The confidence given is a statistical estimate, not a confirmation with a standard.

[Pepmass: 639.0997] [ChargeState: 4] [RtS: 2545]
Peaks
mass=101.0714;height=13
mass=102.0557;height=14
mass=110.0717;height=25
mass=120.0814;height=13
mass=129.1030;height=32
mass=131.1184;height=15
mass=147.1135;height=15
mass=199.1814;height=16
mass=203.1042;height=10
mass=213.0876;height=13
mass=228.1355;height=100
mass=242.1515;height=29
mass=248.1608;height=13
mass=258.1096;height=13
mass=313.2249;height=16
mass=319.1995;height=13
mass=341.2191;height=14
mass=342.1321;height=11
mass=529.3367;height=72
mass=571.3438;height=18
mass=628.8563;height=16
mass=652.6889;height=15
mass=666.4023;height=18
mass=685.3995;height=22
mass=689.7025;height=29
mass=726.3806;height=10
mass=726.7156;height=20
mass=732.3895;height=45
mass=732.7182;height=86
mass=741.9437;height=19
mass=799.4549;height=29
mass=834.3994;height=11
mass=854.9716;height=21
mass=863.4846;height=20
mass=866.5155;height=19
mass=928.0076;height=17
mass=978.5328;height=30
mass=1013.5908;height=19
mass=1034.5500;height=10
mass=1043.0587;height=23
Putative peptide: GGLLQETEQDLLDKFSLHPLATK (99%)
PTMs: none
Formula: C114H185N29O37
Protein match: 2Fe-2S ferredoxin-type iron-sulfur binding domain protein (DEACI_1302, A0A8S0WPD4)
Position in protein: 108-130
Protein's organism: Acididesulfobacillus acetoxydans
Observed mass: 2552.370 Da
Stretches of unproven order: G1-L3, S16-L17, P19-L20
Ions assigned: 101.07 (immonium Q) | 102.06 (immonium E) | 110.07 (immonium H) | 120.08 (immonium F) | 129.10 (y1-H2O) | 147.11 (y1) | 228.14 (b3) | 242.15 (int. LQ) | 248.16 (y2) | 258.11 (int. QE) | 313.22 (a4) | 319.20 (y3) | 341.22 (b4) | 529.34 (y5) | 571.34 (y10++) | 628.86 (y11++) | 652.69 (y17+++) | 666.40 (y6) | 685.40 (y12++) | 741.94 (y13++) | 799.45 (y14++) | 854.97 (y15-NH3++) | 863.48 (y15++) | 866.52 (y8) | 928.01 (y16++) | 978.53 (y17++) | 1013.59 (y9) | 1043.06 (y18++)

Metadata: This sample is of Acididesulfobacillus acetoxydans origin. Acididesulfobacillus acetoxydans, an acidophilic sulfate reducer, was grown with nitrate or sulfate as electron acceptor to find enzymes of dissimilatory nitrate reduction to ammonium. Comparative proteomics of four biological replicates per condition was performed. The protease used was trypsin. Mass spectrometer: Orbitrap Exploris 480. Fragmentation method: HCD.